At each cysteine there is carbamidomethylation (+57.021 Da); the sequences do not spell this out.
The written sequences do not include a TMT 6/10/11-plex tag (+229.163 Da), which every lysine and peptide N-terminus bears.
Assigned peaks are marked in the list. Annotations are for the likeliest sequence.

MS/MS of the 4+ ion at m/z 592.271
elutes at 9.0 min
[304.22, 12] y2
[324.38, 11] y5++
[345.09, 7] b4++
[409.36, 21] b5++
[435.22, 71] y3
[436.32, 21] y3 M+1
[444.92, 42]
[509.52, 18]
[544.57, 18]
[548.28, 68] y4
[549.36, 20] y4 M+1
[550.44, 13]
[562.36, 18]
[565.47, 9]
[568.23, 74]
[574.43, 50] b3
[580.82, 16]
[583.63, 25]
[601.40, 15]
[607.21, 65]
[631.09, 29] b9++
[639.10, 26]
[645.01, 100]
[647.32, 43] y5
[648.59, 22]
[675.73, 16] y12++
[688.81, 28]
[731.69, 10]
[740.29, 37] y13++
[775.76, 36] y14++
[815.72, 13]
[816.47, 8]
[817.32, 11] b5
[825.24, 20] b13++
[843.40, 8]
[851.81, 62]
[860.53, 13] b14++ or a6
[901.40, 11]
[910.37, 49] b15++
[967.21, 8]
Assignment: SEQDQAENEGEDSAVLMER
Est. probability: 0.90
Modifications: only the fixed ones
Formula: C91[13C]4H153N26[15N]O41S
Explained intensity: 47%
Bonds covered: 11 of 18
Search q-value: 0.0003
Residues the ladder does not order: S1-Q3, N8-E9, G10-S13, E18-R19

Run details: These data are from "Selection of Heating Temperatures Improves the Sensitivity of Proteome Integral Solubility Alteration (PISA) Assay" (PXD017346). The specimen is from Homo sapiens. Conditions of this sample: material: cell line lysate. The proteins underwent trypsin digestion. For these measurements the instrument was Orbitrap Fusion and fragmentation was done by CID. Fragment m/z values are accurate only to about 0.5.